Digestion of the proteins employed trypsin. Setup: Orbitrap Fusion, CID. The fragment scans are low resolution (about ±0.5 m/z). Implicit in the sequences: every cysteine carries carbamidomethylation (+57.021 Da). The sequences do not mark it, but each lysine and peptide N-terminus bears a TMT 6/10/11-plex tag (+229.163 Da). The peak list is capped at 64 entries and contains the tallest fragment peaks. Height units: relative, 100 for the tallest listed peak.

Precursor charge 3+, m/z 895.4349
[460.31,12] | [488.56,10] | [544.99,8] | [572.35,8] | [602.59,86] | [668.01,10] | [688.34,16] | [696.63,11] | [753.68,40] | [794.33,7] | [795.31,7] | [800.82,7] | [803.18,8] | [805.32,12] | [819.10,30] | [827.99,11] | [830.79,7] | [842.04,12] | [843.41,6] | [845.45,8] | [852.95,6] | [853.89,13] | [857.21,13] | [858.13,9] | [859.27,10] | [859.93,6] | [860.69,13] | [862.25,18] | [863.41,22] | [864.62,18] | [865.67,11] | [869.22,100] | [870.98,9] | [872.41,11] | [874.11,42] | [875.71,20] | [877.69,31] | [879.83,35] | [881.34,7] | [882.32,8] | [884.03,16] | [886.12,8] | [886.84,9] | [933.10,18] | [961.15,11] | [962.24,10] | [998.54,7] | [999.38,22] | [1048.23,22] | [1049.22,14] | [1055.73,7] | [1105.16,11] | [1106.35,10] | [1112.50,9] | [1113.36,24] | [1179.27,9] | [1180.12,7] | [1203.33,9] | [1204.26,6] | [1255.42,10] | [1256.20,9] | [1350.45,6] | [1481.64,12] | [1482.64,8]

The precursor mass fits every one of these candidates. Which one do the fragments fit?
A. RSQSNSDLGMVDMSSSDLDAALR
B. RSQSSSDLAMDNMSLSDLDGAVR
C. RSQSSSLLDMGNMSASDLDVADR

Answer C: RSQSSSLLDMGNMSASDLDVADR. A count of matched b and y ions gives 7 for A, 6 for B and 23 for C.

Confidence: almost certain
Fragment assignments: 460.31 (y4) | 803.18 (y7 +DLD) | 1048.23 (y10 +SAS) | 1350.45 (y13 +GNM) | 1481.64 (y14 +M) | 488.56 (b7^2) | 544.99 (b8^2 +L) | 602.59 (b9^2 +D) | 668.01 (b10^2 +M) | 696.63 (b11^2 +G) | 753.68 (b12^2 +N) | 819.10 (b13^2 +M) | 1055.73 (b18^2) | 1113.36 (b19^2 +D) | 1255.42 (b22^2 +VAD) | 872.41 (y8-18) | 845.45 (b6-17) | 688.34 (y6 or b4) | 862.25 (b6 or b14^2) | 999.38 (y19^2 or b17^2) | 1049.22 (y10 M+1) | 1482.64 (y14 M+1)